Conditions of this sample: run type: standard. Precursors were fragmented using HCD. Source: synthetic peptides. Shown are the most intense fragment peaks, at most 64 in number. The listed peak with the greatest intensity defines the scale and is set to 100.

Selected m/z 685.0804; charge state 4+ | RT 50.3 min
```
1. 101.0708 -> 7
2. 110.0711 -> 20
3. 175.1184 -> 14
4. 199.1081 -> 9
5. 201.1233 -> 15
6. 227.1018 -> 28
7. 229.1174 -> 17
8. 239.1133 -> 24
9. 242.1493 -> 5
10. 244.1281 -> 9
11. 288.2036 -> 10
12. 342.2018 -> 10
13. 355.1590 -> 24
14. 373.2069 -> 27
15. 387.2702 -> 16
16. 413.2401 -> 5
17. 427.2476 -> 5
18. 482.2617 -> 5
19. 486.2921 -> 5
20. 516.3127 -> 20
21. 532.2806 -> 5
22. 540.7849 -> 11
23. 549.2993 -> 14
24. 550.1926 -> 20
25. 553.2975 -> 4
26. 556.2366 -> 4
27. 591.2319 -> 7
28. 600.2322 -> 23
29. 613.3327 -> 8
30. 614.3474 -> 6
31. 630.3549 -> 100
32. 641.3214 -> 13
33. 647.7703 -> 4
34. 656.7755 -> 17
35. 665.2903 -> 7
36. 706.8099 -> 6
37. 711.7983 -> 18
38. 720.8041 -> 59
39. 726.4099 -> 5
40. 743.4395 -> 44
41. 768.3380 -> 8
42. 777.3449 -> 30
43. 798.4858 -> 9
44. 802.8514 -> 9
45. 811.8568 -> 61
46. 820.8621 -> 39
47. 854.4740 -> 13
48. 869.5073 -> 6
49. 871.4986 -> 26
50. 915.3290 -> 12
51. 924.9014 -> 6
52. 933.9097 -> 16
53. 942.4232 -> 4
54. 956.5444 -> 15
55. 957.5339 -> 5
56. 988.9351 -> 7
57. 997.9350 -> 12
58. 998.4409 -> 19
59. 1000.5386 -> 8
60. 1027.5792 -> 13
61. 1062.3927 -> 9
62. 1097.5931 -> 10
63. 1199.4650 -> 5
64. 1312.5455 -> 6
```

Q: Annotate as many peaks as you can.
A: 175.1184 = y1 | 288.2036 = y2 | 387.2702 = y3 | 516.3127 = y4 | 630.3549 = y5 | 743.4395 = y6 | 871.4986 = y7 | 1000.5386 = y8 | 1097.5931 = y9 | 549.2993 = y9^2 | 239.1133 = b2 | 556.2366 = b5 | 915.3290 = b8 | 1062.3927 = b9 | 1199.4650 = b10 | 600.2322 = b10^2 | 1312.5455 = b11 | 656.7755 = b11^2 | 720.8041 = b12^2 | 777.3449 = b13^2 | 820.8621 = b14^2 | 933.9097 = b16^2 | 997.9350 = b17^2 | 613.3327 = y5-NH3 | 726.4099 = y6-NH3 | 854.4740 = y7-NH3 | 427.2476 = y7-H2O^2 | 540.7849 = y9-NH3^2 | 591.2319 = b10-H2O^2 | 647.7703 = b11-H2O^2 | 711.7983 = b12-H2O^2 | 768.3380 = b13-H2O^2 | 811.8568 = b14-H2O^2 | 924.9014 = b16-H2O^2 | 988.9351 = b17-H2O^2 | 199.1081 = PE-CO internal | 201.1233 = LS internal | 227.1018 = PE internal | 229.1174 = EV internal | 242.1493 = LQ internal | 342.2018 = EVL internal | 355.1590 = PEQ internal | 101.0708 = immonium Q | 110.0711 = immonium H | 998.4409 = b17^2 isotope

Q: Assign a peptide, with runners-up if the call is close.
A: HTSTEEDDFHLQLSPEQINEVLR
Chance of being right: 0.99

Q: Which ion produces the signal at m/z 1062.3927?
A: m/z 1062.3927 is assigned as b9, that is, the first 9 residues (HTSTEEDDF), charge 1+.

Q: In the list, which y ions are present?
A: y1, y2, y3, y4, y5, y6, y7, y8 and y9.

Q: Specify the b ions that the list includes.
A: b2, b5, b8, b9, b10, b11, b12, b13, b14, b16 and b17.

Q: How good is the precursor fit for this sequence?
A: The calculated value is m/z 685.0821, and the resulting error is -2.4 ppm.